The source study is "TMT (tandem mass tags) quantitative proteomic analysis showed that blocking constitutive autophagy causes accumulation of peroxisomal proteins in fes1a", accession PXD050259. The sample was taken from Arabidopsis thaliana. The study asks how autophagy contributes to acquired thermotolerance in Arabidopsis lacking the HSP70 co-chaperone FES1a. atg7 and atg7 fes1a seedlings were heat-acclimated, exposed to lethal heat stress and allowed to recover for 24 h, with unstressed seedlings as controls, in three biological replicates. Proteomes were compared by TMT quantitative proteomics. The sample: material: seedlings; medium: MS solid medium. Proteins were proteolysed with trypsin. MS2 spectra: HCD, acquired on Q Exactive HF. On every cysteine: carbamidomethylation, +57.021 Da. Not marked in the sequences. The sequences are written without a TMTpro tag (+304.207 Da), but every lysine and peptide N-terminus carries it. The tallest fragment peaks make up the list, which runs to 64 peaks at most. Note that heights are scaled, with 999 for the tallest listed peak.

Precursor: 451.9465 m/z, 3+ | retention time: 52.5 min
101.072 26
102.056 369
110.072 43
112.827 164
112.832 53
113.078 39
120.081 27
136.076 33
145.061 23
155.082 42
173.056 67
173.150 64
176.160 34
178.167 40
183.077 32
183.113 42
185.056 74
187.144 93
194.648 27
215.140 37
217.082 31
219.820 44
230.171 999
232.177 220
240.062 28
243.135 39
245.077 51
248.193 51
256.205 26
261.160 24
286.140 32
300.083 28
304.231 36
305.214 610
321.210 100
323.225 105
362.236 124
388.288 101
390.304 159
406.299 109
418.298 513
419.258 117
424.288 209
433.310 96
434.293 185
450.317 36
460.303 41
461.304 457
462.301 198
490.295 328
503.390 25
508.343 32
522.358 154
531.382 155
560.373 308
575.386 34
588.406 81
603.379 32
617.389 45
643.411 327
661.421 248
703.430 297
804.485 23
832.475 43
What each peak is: {"Imm-E": 102.056, "cleaved tag": 305.214, "a(1)": 390.304, "b(1)": 418.298, "y(1)-H2O": 433.310, "y(1)-NH3": 434.293, "a(2)": 503.390, "y(2)": 522.358, "b(2)": 531.382, "b(3)": 588.406, "b(4)": 703.430, "b(5)": 832.475}
Top candidate: LLGDEAK
Chance of being right: 0.90
Chemical formula: C48[13C]14H106N10[15N]4O18
Calculated monoisotopic mass: 1352.8161 Da
Mass error: +1.2 ppm
Cleavages seen: 5 of 6
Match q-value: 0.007
Measured neutral mass: 1352.818 Da
Order not shown by the fragments: A6-K7